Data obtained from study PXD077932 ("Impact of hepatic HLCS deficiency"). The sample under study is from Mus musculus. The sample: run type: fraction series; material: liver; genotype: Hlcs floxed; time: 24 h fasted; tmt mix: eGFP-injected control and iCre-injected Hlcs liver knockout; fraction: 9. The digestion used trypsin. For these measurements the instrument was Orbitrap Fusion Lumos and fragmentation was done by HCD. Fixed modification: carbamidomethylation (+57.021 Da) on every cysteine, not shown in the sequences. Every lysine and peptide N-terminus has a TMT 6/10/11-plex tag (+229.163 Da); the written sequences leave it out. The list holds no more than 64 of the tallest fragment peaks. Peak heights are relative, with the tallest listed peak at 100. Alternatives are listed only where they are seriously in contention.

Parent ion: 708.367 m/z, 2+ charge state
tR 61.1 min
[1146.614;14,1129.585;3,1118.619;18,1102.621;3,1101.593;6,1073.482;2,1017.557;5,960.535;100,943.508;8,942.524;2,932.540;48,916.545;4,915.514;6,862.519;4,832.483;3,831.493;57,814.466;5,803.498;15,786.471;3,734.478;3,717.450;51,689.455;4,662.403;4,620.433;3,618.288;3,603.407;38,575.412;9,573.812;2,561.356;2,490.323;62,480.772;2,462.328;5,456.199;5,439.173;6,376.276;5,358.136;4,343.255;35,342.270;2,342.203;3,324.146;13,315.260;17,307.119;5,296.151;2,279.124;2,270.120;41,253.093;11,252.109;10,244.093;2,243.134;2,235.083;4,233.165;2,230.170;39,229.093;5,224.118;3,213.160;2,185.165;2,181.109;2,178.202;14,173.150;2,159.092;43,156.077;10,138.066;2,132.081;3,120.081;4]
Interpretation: IFINNEWHN (almost certain)
Mods: only the fixed ones; Calculated monoisotopic mass: 1414.7196 Da; Intensity explained: 85%; Bonds covered: 7 of 8; Protein: Aldehyde dehydrogenase 1A1 (Aldh1a1, P24549); Location: 23-31; Organism: Mus musculus; Termini: one end was not made by the enzyme
What each peak is:
- 960.535: b6
- 490.323: b2
- 831.493: b5
- 717.450: b4
- 932.540: a6
- 159.092: immonium W
- 270.120: y2
- 230.170: cleaved tag
- 603.407: b3
- 343.255: b1
- 1118.619: a7
- 315.260: a1
- 803.498: a5
- 1146.614: b7
- 324.146: WH internal
- 253.093: y2-NH3
- 252.109: y2-H2O
- 575.412: a3
- 943.508: b6-NH3
- 439.173: y3-NH3
- 462.328: a2
- 229.093: NN internal
- 814.466: b5-NH3
- 456.199: y3
- 689.455: a4
- 358.136: NNE internal
- 120.081: immonium F
- 1129.585: b7-NH3
- 296.151: WH-CO internal
- 942.524: b6-H2O
- 1073.482: y8
- 244.093: NE internal